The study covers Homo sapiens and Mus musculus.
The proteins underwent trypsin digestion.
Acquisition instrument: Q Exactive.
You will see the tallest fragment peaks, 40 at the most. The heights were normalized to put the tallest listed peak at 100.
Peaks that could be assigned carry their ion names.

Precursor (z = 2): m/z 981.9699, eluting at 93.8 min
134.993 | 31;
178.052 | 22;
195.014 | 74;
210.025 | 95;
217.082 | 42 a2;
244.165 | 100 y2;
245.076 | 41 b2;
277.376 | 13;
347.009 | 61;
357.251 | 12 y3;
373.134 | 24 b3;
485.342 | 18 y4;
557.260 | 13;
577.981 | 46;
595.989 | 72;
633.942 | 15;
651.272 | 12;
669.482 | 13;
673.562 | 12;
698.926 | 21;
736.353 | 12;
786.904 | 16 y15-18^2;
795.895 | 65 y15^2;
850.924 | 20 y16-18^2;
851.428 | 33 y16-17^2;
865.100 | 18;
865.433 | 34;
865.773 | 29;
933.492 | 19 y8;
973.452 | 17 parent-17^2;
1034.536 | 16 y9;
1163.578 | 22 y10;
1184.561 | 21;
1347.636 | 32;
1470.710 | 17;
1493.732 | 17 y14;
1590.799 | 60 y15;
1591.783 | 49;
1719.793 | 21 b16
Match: DEQPSGSVETGFEDKIPK [0.99]
Mods: none; Formula: C84H131N21O33; Calculated mass: 1961.9218 Da; Precursor error: +1.7 ppm; Intensity explained: 43%; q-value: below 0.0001; From protein: Poly(A) RNA polymerase, mitochondrial (MTPAP, Q9NVV4); Location: 43-60; Taxon: Homo sapiens; Measured neutral mass: 1961.925 Da